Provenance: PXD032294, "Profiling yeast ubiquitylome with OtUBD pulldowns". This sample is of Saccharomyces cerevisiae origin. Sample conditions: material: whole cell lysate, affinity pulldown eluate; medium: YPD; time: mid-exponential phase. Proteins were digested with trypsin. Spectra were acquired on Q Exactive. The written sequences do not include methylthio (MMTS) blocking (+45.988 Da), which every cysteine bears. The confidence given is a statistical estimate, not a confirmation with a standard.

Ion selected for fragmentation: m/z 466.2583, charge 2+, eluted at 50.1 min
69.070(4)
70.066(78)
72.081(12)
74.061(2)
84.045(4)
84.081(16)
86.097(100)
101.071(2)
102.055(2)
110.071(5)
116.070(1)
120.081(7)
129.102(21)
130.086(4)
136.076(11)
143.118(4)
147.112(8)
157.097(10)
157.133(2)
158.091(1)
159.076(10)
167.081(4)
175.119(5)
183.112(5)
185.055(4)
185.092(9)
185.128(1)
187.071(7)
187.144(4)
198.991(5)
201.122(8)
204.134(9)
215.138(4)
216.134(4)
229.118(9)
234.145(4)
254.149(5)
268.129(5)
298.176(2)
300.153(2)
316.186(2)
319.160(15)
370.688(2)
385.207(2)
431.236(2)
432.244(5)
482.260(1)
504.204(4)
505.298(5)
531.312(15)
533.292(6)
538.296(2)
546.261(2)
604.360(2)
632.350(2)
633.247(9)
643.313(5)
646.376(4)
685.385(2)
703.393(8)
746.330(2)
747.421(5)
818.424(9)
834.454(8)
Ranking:
  IDATPSLSK: 0.99
Chemical formula: C40H70N10O15 | Precursor mass error: -0.2 ppm | Share of listed intensity explained: 64% | Cleavages seen: 6 of 8 | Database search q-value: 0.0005 | Protein: Protein KTI12 (KTI12, P34253) | Position in protein: 29-37 | Order not fixed by the main ion series: P5-L7
Fragment ions: 86.097 is imm. L/I, 70.066 is imm. P, 129.102 is y1-H2O, 84.081 is imm. K-NH3, 531.312 is y5, 157.097 is internal PS-CO, 159.076 is internal DA-CO, 818.424 is y8, 229.118 is b2, 185.092 is internal PS, 201.122 is a2, 703.393 is y7, 147.112 is y1, 187.071 is internal DA, 234.145 is y2, 130.086 is y1-NH3, 216.134 is y2-H2O, 167.081 is internal PS-H2O, 385.207 is internal PSLS, 74.061 is imm. T, 298.176 is internal PSL, 685.385 is y7-H2O, 300.153 is b3